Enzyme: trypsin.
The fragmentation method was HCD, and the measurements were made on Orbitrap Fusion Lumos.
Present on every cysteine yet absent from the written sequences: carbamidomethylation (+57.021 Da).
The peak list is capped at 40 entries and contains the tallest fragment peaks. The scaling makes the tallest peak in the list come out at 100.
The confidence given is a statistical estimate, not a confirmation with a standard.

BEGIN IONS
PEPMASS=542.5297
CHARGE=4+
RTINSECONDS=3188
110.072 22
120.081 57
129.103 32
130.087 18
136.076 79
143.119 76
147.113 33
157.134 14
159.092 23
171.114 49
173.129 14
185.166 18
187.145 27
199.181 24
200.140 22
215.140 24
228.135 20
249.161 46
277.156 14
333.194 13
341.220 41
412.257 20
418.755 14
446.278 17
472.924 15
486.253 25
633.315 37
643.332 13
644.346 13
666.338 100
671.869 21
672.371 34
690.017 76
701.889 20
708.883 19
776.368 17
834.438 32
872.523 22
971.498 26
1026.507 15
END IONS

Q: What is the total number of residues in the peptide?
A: Its length is 19 residues.

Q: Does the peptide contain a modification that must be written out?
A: No modifications to list.

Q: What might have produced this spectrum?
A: VAVADRENPMIHSVSDLWK (0.99)

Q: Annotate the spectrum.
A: y1 at 147.113, y2 at 333.194, y3 at 446.278, y7 at 834.438, y8 at 971.498, y8²⁺ at 486.253, y16³⁺ at 633.315, y17³⁺ at 666.338, y18³⁺ at 690.017, b2 at 171.114, b4 at 341.220, y1-H2O at 129.103, y1-NH3 at 130.087, a2 at 143.119, Imm-H at 110.072, Imm-W at 159.092

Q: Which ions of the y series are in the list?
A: y1, y2, y3, y7, y8, y16, y17 and y18.

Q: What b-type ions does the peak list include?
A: b2 and b4.

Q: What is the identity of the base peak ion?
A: The ion y17³⁺ accounts for m/z 666.338: the last 17 residues (VADRENPMIHSVSDLWK), charge 3+.